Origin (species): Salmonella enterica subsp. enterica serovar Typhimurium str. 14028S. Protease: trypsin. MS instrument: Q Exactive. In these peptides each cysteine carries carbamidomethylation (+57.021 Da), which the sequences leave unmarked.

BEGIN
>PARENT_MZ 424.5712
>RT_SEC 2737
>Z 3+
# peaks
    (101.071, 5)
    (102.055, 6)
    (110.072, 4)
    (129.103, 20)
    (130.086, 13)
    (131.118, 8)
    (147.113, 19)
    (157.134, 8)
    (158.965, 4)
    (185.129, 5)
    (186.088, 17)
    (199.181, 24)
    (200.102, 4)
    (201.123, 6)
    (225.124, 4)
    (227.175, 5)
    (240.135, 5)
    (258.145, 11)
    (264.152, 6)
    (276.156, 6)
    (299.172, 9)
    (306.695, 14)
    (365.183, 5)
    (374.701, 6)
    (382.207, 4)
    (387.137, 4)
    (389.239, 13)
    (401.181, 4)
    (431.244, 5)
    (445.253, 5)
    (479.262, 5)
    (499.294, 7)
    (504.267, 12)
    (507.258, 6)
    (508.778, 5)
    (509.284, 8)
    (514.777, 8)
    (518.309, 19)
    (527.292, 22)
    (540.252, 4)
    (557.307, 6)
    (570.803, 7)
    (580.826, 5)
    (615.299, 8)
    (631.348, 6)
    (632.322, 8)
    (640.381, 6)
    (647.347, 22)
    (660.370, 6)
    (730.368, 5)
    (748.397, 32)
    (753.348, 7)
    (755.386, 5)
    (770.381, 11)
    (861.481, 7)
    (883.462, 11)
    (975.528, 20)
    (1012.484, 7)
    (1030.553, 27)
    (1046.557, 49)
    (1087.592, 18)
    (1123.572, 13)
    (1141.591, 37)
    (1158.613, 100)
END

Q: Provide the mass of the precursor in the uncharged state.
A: Neutral mass: 1270.692 Da; formula: (m/z − 1.00728) × 3.

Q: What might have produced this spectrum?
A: LQREIQDIEK (prob. 0.99)

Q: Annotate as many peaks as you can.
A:
147.11	y1+
276.16	y2+
389.24	y3+
504.27	y4+
632.32	y5+
1030.55	y8+
1158.61	y9+
527.29	b4+
264.15	b4++
640.38	b5+
883.46	b7+
129.10	y1-H2O+
130.09	y1-NH3+
258.15	y2-H2O+
615.30	y5-NH3+
507.26	y8-NH3++
1141.59	y9-NH3+
570.80	y9-H2O++
225.12	b2-NH3+
509.28	b4-H2O+
101.07	imm. Q
102.06	imm. E
Probably mixed in: IIANLTEGASRK, 3+, precursor 424.91. Ions: b2+ 227.18, y5+ 518.31, y6+ 647.35, y7+ 748.40, y8+ 861.48, y9+ 975.53, y10+ 1046.56